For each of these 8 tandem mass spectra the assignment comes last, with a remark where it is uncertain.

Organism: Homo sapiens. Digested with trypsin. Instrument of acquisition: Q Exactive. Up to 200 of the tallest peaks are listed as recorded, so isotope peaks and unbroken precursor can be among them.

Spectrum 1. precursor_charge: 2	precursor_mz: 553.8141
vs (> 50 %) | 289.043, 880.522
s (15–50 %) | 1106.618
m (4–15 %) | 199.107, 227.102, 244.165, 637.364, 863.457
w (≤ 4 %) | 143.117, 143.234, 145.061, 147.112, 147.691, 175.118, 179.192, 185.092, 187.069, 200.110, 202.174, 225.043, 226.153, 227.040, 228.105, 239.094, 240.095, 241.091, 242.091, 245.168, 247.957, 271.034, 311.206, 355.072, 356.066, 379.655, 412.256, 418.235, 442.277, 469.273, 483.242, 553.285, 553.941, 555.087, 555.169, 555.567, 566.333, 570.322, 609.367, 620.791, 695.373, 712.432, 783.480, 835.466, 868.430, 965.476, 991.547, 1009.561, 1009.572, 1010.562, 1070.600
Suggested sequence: PEPAK[Methyl]SAPAPK [0.85]
Chemical formula: C50H83N13O15; Order not fixed by the main ion series: P3-A4, S6-A7, P8-A9
Fragment matches:
- 147.11: y_1
- 199.11: a_2
- 200.11: a_2 isotope
- 226.15: y_2-H2O
- 227.10: b_2
- 228.11: b_2 isotope
- 244.17: y_2
- 245.17: y_2 isotope
- 311.21: int(PAK[Methyl])
- 412.26: y_4
- 469.27: int(PAK[Methyl]SA)
- 570.32: y_6
- 695.37: b_7
- 712.43: y_7
- 835.47: a_9
- 863.46: b_9
- 880.52: y_9
- 991.55: y_10-H2O
- 1009.56: y_10
- 1010.56: y_10 isotope
- 1106.62: parent

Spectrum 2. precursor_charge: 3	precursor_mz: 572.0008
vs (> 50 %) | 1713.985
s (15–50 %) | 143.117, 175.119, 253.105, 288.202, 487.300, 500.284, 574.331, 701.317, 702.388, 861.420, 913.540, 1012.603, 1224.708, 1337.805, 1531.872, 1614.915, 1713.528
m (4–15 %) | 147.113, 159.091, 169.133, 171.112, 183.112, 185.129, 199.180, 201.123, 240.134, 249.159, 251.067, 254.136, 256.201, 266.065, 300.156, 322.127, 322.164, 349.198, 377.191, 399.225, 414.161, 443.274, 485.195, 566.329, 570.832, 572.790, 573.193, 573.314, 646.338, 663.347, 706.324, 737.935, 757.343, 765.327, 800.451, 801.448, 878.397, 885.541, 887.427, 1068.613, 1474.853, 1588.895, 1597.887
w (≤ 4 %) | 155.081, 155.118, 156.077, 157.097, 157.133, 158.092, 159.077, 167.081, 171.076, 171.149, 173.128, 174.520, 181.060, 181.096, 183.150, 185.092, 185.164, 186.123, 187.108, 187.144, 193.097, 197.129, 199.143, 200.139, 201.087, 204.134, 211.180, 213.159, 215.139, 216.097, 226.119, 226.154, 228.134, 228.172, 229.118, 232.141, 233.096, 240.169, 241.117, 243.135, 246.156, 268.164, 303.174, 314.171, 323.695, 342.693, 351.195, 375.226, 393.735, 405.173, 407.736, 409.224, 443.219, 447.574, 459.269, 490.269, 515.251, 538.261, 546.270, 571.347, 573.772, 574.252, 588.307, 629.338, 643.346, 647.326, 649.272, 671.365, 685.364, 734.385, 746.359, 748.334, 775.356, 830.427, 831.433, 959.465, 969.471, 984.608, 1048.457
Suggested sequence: [Delta:H(2)C(2)]-VGGHLRPGIVQSGGVVR [0.80]
Fragment matches:
- 155.12: a_2
- 158.09: y_1-NH3
- 175.12: y_1
- 183.11: b_2
- 240.13: b_3
- 268.16: int(PGI)
- 323.70: b_6 2+
- 342.69: y_7-H2O 2+
- 349.20: a_4
- 377.19: b_4
- 487.30: y_5
- 490.27: b_5
- 566.33: parent-NH3 3+
- 574.33: y_6
- 629.34: b_6-NH3
- 671.37: b_14 2+
- 685.36: y_7-NH3
- 702.39: y_7
- 737.94: y_14 2+
- 800.45: b_8
- 801.45: y_8
- 885.54: a_9
- 913.54: b_9
- 984.61: a_10
- 1012.60: b_10
- 1068.61: y_11
- 1224.71: y_12
- 1337.81: y_13
- 1474.85: y_14
- 1531.87: y_15
- 1588.90: y_16
- 1713.99: parent

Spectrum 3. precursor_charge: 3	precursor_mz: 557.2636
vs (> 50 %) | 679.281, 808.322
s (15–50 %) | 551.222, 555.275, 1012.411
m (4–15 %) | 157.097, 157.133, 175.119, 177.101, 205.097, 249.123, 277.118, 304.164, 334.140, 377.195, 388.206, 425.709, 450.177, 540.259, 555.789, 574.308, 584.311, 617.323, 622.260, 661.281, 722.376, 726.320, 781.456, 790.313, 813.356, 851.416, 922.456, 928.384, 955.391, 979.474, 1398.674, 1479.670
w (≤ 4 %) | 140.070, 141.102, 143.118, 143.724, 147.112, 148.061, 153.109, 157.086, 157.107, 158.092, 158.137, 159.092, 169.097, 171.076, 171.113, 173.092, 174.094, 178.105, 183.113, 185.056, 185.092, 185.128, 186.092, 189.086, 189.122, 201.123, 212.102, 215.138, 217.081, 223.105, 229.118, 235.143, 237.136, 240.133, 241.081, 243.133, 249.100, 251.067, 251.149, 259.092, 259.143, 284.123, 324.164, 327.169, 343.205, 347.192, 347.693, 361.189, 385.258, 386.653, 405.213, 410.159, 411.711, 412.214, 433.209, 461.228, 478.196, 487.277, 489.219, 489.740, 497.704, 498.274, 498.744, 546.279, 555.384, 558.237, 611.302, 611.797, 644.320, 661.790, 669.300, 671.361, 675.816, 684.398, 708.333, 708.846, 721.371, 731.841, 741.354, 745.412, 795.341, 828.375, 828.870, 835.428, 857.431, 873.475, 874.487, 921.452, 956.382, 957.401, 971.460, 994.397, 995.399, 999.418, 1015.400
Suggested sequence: LHHVSPADSGEYVCR [0.90]
Chemical formula: C71H108N22O23S; Order not fixed by the main ion series: L1-H2, V13-C14
Fragment matches:
- 157.11: y_1-H2O
- 158.09: y_1-NH3
- 175.12: y_1
- 251.15: b_2
- 377.20: y_3
- 388.21: b_3
- 487.28: b_4
- 540.26: y_4
- 574.31: b_5
- 669.30: y_5
- 671.36: b_6
- 726.32: y_6
- 795.34: y_7-H2O
- 813.36: y_7
- 857.43: b_8
- 928.38: y_8
- 999.42: y_9

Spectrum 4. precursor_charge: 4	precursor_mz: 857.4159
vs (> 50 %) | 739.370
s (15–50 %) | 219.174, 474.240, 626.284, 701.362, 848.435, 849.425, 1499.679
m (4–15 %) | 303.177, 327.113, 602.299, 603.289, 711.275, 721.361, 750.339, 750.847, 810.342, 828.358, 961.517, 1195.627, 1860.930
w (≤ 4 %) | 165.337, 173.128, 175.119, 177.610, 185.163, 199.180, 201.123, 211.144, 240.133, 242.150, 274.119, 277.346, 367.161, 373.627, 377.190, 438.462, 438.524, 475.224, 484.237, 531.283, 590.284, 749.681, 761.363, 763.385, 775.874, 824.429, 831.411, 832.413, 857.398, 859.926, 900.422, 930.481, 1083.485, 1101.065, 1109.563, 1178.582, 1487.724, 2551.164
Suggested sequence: no confident match

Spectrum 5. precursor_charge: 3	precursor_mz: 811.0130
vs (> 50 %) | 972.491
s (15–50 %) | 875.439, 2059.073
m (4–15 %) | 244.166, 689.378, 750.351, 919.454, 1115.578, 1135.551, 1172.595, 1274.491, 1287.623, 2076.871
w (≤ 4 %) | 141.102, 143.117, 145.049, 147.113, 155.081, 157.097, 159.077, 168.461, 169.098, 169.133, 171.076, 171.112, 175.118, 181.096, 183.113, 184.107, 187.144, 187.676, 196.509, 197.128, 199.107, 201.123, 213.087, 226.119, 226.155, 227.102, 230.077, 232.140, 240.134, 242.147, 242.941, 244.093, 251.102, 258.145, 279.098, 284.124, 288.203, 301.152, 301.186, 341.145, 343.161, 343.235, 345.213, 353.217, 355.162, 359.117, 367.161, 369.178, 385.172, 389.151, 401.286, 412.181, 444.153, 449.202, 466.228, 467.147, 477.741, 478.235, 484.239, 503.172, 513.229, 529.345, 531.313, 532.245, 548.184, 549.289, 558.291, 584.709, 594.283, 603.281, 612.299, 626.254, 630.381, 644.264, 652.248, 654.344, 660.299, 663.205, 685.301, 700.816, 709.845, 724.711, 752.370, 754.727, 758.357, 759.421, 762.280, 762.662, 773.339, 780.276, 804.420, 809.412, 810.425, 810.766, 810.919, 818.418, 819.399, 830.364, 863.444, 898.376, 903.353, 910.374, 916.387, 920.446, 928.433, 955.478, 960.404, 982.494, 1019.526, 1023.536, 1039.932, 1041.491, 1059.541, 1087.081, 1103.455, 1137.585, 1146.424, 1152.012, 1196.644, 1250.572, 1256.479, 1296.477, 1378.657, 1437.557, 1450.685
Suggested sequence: GAPEGTVC[Carbamidomethyl]GSDGADYPGEC[Carbamidomethyl]QLLR with a sodium ion in place of a proton (+21.982 Da) (unlocalised) [0.90]
Fragment matches:
- 141.10: int(AP-CO)
- 155.08: int(PG)
- 159.08: int(GT)
- 169.10: int(AP)
- 175.12: y_1
- 183.11: int(TV-H2O)
- 199.11: int(PE-CO)
- 201.12: int(TV)
- 226.12: b_3
- 227.10: int(PE)
- 240.13: int(GTV-H2O)
- 244.09: int(GAD)
- 251.10: int(DY-CO)
- 258.15: int(GTV)
- 279.10: int(DY)
- 284.12: int(PEG)
- 288.20: y_2
- 355.16: b_4
- 385.17: int(PEGT)
- 401.29: y_3
- 412.18: b_5
- 444.15: int(PGEC[Carbamidomethyl])
- 477.74: y_8-H2O 2+
- 478.24: y_8-NH3 2+
- 484.24: int(PEGTV)
- 513.23: b_6
- 529.35: y_4
- 594.28: b_7-H2O
- 612.30: b_7
- 685.30: int(PGEC[Carbamidomethyl]QL)
- 689.38: y_5
- 818.42: y_6
- 830.36: y_15 2+
- 875.44: y_7
- 898.38: b_10-H2O
- 910.37: y_16 2+
- 916.39: b_10
- 955.48: y_8-NH3
- 972.49: y_8
- 1103.46: y_20 2+
- 1135.55: y_9
- 1250.57: y_10
- 1296.48: b_14
- 1378.66: y_12
- 2076.87: y_19

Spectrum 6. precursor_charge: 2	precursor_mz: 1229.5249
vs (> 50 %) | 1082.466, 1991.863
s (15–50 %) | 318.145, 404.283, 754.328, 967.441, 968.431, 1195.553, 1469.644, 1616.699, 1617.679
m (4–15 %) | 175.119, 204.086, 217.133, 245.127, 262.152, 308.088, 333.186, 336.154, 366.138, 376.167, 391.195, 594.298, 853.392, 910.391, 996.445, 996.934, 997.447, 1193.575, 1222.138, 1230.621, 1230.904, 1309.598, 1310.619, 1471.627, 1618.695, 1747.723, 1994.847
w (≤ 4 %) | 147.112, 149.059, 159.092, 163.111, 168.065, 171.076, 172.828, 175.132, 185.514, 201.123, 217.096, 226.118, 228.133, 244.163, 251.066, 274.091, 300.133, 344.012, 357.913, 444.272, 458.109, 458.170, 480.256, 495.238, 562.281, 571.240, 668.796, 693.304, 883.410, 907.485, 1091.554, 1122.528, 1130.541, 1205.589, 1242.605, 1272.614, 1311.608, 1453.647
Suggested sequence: FSTMPFMFC[Carbamidomethyl]NIN[Deamidated]NVC[Carbamidomethyl]NFASR [0.70]; else FSTMPFMFC[Carbamidomethyl]NINN[Deamidated]VC[Carbamidomethyl]NFASR [0.25]
These differ only in where the modification sits.
Fragment matches for the first candidate:
- 175.12: y_1
- 217.10: b_2-H2O
- 228.13: int(NI)
- 245.13: y_2-NH3
- 262.15: y_2
- 318.15: b_3-H2O
- 333.19: y_3
- 336.15: b_3
- 376.17: int(MPF)
- 480.26: y_4
- 594.30: y_5
- 693.30: b_6-H2O
- 754.33: y_6
- 853.39: y_7
- 967.44: y_8
- 996.45: y_16 2+
- 1082.47: y_9
- 1195.55: y_10
- 1309.60: y_11
- 1469.64: y_12
- 1616.70: y_13
- 1747.72: y_14
- 1991.86: y_16

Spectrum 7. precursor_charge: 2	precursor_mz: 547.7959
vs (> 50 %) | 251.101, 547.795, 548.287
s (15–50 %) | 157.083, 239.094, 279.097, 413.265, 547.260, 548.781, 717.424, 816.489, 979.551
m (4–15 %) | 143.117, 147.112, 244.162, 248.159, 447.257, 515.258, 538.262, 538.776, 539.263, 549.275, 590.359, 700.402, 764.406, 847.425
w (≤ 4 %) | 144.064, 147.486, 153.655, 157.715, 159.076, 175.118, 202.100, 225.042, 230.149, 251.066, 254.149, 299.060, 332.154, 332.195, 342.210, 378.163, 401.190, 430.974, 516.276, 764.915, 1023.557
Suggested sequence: DYVQK[Methyl]AQTK [0.90]
Chemical formula: C48H79N13O16; Order not fixed by the main ion series: Q4-K5, A6-Q7
Fragment matches:
- 147.11: y_1
- 230.15: y_2-H2O
- 248.16: y_2
- 251.10: a_2
- 279.10: b_2
- 342.21: int(QK[Methyl]A)
- 378.16: b_3
- 447.26: y_4
- 547.80: parent 2+
- 700.40: y_6-NH3
- 717.42: y_6
- 816.49: y_7
- 847.43: b_7
- 979.55: y_8

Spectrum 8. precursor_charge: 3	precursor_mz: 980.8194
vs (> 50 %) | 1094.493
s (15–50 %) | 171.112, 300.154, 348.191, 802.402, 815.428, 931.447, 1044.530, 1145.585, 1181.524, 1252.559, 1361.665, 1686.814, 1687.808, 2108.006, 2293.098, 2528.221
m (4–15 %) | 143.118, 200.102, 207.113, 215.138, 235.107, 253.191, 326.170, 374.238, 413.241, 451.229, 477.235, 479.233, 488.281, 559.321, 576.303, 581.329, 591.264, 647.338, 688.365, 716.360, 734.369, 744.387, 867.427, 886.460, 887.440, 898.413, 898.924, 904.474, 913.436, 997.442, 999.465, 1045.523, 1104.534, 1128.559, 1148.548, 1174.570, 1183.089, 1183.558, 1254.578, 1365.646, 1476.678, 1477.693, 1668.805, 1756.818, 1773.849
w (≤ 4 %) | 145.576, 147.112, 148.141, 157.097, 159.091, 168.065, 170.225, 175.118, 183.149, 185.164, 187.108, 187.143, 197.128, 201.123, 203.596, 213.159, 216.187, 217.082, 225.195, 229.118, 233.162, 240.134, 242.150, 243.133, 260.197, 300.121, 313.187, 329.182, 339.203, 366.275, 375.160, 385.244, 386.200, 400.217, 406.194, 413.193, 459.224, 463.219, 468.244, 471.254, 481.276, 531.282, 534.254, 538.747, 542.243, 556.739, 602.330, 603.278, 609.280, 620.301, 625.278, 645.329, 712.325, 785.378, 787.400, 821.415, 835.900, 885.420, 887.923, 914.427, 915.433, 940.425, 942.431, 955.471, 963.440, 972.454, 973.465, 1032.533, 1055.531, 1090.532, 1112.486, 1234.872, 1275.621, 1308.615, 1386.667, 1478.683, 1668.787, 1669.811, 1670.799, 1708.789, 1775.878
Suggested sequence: unknown